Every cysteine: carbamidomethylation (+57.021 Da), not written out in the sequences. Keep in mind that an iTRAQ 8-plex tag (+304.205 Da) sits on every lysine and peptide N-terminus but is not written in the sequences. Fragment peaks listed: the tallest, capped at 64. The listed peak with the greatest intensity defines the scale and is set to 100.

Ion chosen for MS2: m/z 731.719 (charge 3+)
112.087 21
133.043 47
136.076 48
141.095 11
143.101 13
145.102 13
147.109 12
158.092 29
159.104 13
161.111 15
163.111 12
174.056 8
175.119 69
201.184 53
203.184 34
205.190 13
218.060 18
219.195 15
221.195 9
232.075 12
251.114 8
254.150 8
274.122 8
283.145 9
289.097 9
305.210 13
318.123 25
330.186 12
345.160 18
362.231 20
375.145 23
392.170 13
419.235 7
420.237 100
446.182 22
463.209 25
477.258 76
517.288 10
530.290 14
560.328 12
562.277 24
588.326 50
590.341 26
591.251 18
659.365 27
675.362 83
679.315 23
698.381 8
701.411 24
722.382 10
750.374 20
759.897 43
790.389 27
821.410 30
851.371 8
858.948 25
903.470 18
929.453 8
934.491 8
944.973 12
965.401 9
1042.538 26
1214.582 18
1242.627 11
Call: GDLCALAERLDIVAGCR (prob. 0.99)
Cleavages seen: 14 of 16; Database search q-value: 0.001; Protein: Biogenesis of lysosome-related organelles complex 1 subunit 3 (Bloc1s3, D4A3V6); Residues: 189-205; Precursor neutral mass: 2192.135 Da
Peaks accounted for: 675.36 [y6]; 477.26 [b2]; 175.12 [y1]; 133.04 [immonium C(cam)]; 759.90 [b11^2+]; 821.41 [b5]; 158.09 [y1-17]; 790.39 [y7]; 590.34 [b3]; 1042.54 [y9-17]; 318.12 [y2-17]; 463.21 [y4]; 858.95 [y15^2+]; 562.28 [y5]; 375.15 [y3-17]; 446.18 [y4-17]; 112.09 [immonium R-17]; 362.23 [b1]; 750.37 [b4]; 903.47 [y8]; 218.06 [int(GC)]; 345.16 [int(LCA)]; 530.29 [y9^2+]; 305.21 [whole tag]; 392.17 [y3]; 232.08 [int(CA)]; 1242.63 [y11-17]; 722.38 [y13^2+]; 289.10 [int(AGC)]; 934.49 [b6]; 274.12 [int(LC)]

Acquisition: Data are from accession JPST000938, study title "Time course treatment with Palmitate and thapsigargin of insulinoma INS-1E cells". Biological source: Rattus rattus. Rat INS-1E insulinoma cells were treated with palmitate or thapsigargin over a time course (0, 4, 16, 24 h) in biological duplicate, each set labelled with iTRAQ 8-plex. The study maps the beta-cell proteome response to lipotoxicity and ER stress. Sample conditions: material: INS-1E insulinoma cells; strain: INS-1E. Proteolysis: trypsin. Instrument: LTQ Orbitrap Velos; fragmentation: HCD.